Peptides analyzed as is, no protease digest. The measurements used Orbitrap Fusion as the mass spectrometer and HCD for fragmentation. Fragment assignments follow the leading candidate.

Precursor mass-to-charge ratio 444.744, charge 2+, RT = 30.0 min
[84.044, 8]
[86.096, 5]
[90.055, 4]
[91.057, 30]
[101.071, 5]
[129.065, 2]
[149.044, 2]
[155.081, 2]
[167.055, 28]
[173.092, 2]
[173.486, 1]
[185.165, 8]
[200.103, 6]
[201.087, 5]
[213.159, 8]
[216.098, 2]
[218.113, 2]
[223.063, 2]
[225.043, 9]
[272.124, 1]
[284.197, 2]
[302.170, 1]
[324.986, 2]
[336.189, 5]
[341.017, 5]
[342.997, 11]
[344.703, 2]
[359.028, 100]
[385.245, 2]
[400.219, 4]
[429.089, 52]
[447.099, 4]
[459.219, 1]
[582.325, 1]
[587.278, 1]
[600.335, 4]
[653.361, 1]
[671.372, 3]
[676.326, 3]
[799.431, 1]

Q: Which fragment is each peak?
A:
90.055,y1 +A
218.113,y2 +Q
676.326,y7
213.159,b2 +VL
284.197,b3 +A
385.245,b4 +T
600.335,b6 +SQ
671.372,b7 +A
799.431,b8 +Q
200.103,y2-H2O
201.087,y2-NH3
272.124,y3-NH3
587.278,y6-H2O
582.325,b6-H2O
653.361,b7-H2O
185.165,a2
84.044,immonium Q-NH3
86.096,immonium L/I
101.071,immonium Q

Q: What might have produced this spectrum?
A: VLATSQAQA
Posterior probability: 99%

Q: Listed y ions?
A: y1, y2 and y7.

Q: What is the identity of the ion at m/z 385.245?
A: You are looking at b4 at m/z 385.245, which corresponds to the first 4 residues (VLAT), charge 1+.

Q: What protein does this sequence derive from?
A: Acyl-CoA 6-desaturase (FADS2, O95864), residues 167 to 175.

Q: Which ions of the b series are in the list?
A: b2, b3, b4, b6, b7 and b8.